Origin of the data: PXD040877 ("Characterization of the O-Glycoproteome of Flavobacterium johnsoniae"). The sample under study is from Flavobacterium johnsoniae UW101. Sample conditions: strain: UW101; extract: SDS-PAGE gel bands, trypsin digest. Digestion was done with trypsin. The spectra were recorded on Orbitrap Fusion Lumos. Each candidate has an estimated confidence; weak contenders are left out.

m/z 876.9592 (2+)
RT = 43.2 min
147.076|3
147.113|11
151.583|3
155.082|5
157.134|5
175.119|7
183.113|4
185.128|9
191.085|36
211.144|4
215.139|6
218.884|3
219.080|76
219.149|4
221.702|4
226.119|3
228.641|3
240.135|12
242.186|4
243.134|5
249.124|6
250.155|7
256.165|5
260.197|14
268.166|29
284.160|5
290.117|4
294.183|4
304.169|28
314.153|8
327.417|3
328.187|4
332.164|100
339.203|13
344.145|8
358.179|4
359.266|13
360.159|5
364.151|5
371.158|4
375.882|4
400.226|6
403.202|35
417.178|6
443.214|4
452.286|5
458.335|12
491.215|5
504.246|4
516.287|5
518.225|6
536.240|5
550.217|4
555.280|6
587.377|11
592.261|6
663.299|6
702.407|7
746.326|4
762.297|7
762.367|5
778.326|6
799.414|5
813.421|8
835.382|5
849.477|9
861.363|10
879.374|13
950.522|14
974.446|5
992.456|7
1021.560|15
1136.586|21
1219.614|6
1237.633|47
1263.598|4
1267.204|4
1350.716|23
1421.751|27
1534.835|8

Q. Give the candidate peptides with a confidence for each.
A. M(ox)ALAITDATFDEVVLK
ID confidence: 0.99
Close rivals: none in contention

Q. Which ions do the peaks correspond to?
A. 147.113 (y1) | 260.197 (y2) | 359.266 (y3) | 458.335 (y4) | 587.377 (y5) | 702.407 (y6) | 849.477 (y7) | 950.522 (y8) | 1021.560 (y9) | 1136.586 (y10) | 1237.633 (y11) | 1350.716 (y12) | 1421.751 (y13) | 1534.835 (y14) | 219.080 (b2) | 332.164 (b3) | 403.202 (b4) | 516.287 (b5) | 242.186 (y2-H2O) | 1219.614 (y11-H2O) | 155.082 (b2-CH4SO) | 268.166 (b3-CH4SO) | 314.153 (b3-H2O) | 339.203 (b4-CH4SO) | 452.286 (b5-CH4SO) | 191.085 (a2) | 304.169 (a3) | 157.134 (internal-AL-CO) | 185.128 (internal-AL) | 215.139 (internal-IT) | 249.124 (internal-TF) | 256.165 (internal-ALA) | 328.187 (internal-EVV) | 344.145 (internal-DEV) | 364.151 (internal-TFD) | 443.214 (internal-DEVV) | 491.215 (internal-FDEV)

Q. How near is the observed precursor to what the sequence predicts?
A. Against the calculated m/z of 876.9580, the error is +1.3 ppm.

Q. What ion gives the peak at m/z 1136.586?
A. You are looking at y10 at m/z 1136.586, which corresponds to the last 10 residues (DATFDEVVLK), charge 1+.

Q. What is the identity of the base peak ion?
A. The ion observed at m/z 332.164 is b3. It represents the first 3 residues (MAL), charge 1+.